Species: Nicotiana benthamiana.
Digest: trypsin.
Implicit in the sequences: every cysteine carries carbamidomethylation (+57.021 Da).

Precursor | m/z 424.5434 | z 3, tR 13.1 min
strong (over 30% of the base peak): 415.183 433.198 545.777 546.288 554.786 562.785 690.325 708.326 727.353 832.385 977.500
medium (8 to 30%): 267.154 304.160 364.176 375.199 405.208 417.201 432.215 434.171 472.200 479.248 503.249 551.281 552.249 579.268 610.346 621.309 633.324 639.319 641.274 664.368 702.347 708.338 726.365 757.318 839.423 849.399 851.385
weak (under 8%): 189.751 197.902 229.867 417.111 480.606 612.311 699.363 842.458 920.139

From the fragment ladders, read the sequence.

At charge 3+, a precursor m/z of 424.5434 gives a neutral mass of 1270.608 Da.

y ladder, starting at 19.018 for water plus a proton, read from the C-terminus:
y2 304.160: +285.142 = perhaps E + R, or V + W (order unknown)
y3 433.198: +129.038 = E
y4 546.288: +113.090 = L/I
y5 633.324: +87.036 = S
y7 849.399: +216.075 = perhaps D + T, or E + S (order unknown)
y8 977.500: +128.101 = K
Delta mass, final y ion to intact peptide (MH+): 294.12 = perhaps F + M(+15.99), or M + Y (order unknown)

b series, N-terminal residue first, counted from a proton (1.007):
b 639.319: +638.312 = a gap, left open
b 839.423: +200.104 = perhaps L/I + S, or T + V (order unknown)
Subtracting water and the last b ion from MH+: 414.18 = a gap, left open

That gives (294.12 Da)K(216.075 Da)SLE(285.142 Da); these steps do not settle the rest. Read L as L or I.

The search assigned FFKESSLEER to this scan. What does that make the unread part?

FF weighs 294.137, for the gap of 294.12.
ES weighs 216.075, for the gap of 216.075.
ER weighs 285.144, for the gap of 285.142.
Peptide mass: 1270.619 Da (calculated).

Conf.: 99%
Labelled peaks: y2 +ER = 304.160; y3 +E = 433.198; y4 +L = 546.288; y5 +S = 633.324; y7 +ES = 849.399; y8 +K = 977.500; y9++ +F = 562.785; b5 = 639.319; b7 +SL = 839.423; y6-H2O = 702.347; b5-H2O = 621.309; b6-H2O = 708.338; a2 = 267.154; internal ESSL = 417.201